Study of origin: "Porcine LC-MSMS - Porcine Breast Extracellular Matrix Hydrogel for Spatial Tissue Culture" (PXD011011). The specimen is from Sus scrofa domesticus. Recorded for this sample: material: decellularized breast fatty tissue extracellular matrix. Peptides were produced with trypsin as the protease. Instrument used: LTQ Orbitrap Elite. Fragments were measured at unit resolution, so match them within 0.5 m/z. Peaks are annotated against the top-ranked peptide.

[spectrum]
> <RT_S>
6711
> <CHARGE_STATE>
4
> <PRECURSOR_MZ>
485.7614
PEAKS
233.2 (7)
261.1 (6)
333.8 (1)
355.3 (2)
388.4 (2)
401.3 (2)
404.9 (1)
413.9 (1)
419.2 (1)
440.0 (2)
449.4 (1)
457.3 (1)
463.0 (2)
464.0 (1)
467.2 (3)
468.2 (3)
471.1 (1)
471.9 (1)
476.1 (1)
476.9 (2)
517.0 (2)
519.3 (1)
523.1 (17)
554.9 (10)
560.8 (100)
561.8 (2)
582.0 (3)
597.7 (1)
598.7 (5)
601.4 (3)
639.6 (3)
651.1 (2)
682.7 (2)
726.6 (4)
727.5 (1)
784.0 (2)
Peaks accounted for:
233.2  a2
261.1  b2
523.1  y15+++ or b10-H2O++
554.9  y16-H2O+++
560.8  y16+++
582.0  y11++
639.6  y12++
726.6  y14++
Match: FLIDSSDGVKPDGIAHIR
Match confidence: confident, 99%
Modified residues: none
Calculated mass: 1939.0163 Da
Precursor mass error: +0.1 ppm
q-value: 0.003
Cleavage: one end was not made by the enzyme